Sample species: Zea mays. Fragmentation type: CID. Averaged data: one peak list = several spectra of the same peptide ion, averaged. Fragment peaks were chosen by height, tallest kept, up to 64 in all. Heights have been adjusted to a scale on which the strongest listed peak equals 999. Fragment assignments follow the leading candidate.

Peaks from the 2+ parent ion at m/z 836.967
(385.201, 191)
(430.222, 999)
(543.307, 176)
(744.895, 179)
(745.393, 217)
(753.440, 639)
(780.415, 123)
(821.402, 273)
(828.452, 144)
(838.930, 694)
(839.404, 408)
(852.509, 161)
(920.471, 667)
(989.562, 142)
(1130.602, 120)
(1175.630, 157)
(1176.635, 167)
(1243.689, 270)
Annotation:
- 430.222: y4
- 543.307: y5 +L
- 753.440: y7 +PL
- 852.509: y8 +V
- 989.562: y9 +H
- 1175.630: y11 +GE
- 744.895: y14(2+) +AEL
- 780.415: y15(2+) +A
- 385.201: b4
- 821.402: b8
- 920.471: b9 +V
- 1130.602: b11 +PL
- 1243.689: b12 +L
- 828.452: precursor-NH3(2+)
- 745.393: y14(2+)+i
- 1176.635: y11+i
Plausible peptides:
- IAAELGEHVPLLPEGK (prob. 99%)
Elemental formula: C76H125N19O23
Theoretical neutral mass: 1671.9196 Da
Cleavages seen: 9 of 15
Order not shown by the fragments: A3-E4, G6-E7, P10-L11, P13-K16